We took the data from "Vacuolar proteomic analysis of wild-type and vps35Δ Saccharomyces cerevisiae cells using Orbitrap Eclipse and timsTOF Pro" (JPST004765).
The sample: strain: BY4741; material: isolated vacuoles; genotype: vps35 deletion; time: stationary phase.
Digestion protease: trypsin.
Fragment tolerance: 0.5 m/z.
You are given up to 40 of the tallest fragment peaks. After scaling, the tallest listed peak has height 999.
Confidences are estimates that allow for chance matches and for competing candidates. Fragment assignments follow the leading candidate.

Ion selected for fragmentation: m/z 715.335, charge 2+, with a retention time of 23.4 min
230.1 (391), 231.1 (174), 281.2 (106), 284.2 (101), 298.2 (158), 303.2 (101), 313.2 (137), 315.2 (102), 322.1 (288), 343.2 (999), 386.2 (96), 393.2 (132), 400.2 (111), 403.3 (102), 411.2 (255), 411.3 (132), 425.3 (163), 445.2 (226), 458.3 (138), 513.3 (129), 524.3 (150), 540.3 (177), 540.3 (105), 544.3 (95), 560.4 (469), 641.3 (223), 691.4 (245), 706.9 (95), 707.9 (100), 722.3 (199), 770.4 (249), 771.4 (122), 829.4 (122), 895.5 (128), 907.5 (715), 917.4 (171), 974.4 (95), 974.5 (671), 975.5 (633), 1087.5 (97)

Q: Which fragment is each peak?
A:
  230.1 b2
  315.2 a3
  343.2 b3
  425.3 y3
  513.3 b5
  540.3 y4
  544.3 y9++
  641.3 y5
  770.4 y6
  917.4 y7
  974.5 y8
  1087.5 y9

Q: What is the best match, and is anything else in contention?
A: DNLLGFETDFMK
Est. probability: 99%
Next best: none close